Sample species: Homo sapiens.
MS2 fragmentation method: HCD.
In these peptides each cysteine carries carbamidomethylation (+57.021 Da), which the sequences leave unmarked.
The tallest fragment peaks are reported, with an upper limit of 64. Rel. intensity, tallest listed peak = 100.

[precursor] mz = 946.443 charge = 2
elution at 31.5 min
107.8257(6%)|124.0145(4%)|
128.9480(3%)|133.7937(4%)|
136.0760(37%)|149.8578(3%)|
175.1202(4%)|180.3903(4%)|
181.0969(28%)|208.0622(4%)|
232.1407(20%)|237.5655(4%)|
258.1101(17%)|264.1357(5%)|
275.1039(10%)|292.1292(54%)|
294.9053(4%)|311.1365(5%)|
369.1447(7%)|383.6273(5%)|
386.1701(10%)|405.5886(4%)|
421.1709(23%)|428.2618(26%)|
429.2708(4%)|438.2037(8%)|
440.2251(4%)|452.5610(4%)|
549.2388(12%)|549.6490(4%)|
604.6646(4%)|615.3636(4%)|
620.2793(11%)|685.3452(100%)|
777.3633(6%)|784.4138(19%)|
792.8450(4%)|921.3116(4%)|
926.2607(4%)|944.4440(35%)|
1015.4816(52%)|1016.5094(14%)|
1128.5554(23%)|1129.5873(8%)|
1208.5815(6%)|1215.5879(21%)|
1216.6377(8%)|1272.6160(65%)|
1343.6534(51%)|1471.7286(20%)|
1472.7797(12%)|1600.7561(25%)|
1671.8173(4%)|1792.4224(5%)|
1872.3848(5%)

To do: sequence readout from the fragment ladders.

Charge 2+ and m/z 946.443 put the neutral mass of the precursor at 1890.871 Da.

y ions: C-terminus first, starting mass water plus a proton (19.018):
y1 175.1202: +156.1024 = R
y2 232.1407: +57.0205 = G
y4 428.2618: +196.1211 = a gap consistent with P + V
y6 685.3452: +257.0834 = a gap consistent with C(+57.02) + P, or E + Q
y7 784.4138: +99.0686 = V
y8 944.4440: +160.0302 = C(+57.02)
y9 1015.4816: +71.0376 = A
y10 1128.5554: +113.0738 = L/I
y11 1215.5879: +87.0325 = S
y12 1272.6160: +57.0281 = G
y13 1343.6534: +71.0374 = A
y14 1471.7286: +128.0752 = Q
y15 1600.7561: +129.0275 = E
Last y ion to whole peptide (MH+): 291.12 = a gap consistent with Q + Y

Reading from the N-terminal end, the b series starts at a proton (1.007):
b2 292.1292: +291.1219 = a gap consistent with Q + Y
b3 421.1709: +129.0417 = E
b4 549.2388: +128.0679 = Q

Together the steps give [291.1219]EQAGSLACV[257.0834][196.1211]GR, with each open stretch written as its mass. L = Leu or Ile.

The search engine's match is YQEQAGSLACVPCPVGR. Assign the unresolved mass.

291.1219 = YQ (calculated 291.122)
257.0834 = PC[Carbamidomethyl] (calculated 257.083)
196.1211 = PV (calculated 196.121)
Whole peptide: calculated 1890.872 Da, measured 1890.871.

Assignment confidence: almost certain, 99%
Annotated peaks:
y6	685.3452
y12	1272.6160
b2	292.1292
y9	1015.4816
y13	1343.6534
Y immonium	136.0760
y8	944.4440
y4	428.2618
y15	1600.7561
b3	421.1709
y10	1128.5554
y11	1215.5879
y2	232.1407
y14	1471.7286
y7	784.4138
internal-QE	258.1101
b4	549.2388
internal-QEQ	386.1701
b2-NH3	275.1039
a2	264.1357
y1	175.1202